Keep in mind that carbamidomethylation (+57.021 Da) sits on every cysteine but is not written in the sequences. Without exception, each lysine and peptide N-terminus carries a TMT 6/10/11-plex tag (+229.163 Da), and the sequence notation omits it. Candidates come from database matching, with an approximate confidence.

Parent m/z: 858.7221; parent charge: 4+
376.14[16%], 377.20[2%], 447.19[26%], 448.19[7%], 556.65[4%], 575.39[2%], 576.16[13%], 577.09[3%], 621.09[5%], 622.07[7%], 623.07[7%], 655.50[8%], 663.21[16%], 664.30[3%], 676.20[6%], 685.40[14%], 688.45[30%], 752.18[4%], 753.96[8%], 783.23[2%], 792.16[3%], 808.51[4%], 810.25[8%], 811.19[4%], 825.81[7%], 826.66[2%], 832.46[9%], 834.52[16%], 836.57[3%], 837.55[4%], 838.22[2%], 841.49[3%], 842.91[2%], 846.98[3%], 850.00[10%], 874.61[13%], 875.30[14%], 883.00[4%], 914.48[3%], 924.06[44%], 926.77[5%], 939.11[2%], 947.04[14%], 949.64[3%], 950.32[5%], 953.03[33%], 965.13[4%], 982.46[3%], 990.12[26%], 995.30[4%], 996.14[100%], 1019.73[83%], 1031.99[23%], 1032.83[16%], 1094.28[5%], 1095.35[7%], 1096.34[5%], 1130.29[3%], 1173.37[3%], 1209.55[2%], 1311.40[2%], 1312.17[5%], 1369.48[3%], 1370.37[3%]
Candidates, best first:
- SSHLPTEVTEKPQAVPVSFEFSEAK, 0.99
Modified residues: only the fixed ones | Molecular formula: C147[13C]12H250N33[15N]3O47 | Monoisotopic mass: 3430.8593 Da | Error: +0.0 ppm | Bond coverage: 9 of 24 | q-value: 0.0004 | Species: Mus musculus
Assignments: 447.19 [y2]; 576.16 [y3]; 663.21 [y4]; 810.25 [y5]; 1369.48 [y10]; 685.40 [y10++]; 947.04 [b13++]; 982.46 [b14++]; 1031.99 [b15++]; 688.45 [b15+++]; 753.96 [b17+++]; 924.06 [b21+++]; 953.03 [b22+++]; 996.14 [b23+++]; 1019.73 [b24+++]; 376.14 [y1 or a2]; 834.52 [y13++ or b11++]; 448.19 [y2 isotope]; 577.09 [y3 isotope]; 664.30 [y4 isotope]; 811.19 [y5 isotope]; 1370.37 [y10 isotope]

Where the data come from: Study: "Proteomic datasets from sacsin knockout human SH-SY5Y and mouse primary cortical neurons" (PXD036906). The sample originates from Mus musculus. For digestion, trypsin was used. Fragmentation was done with CID. MS2 resolution: low (0.5 m/z tolerance).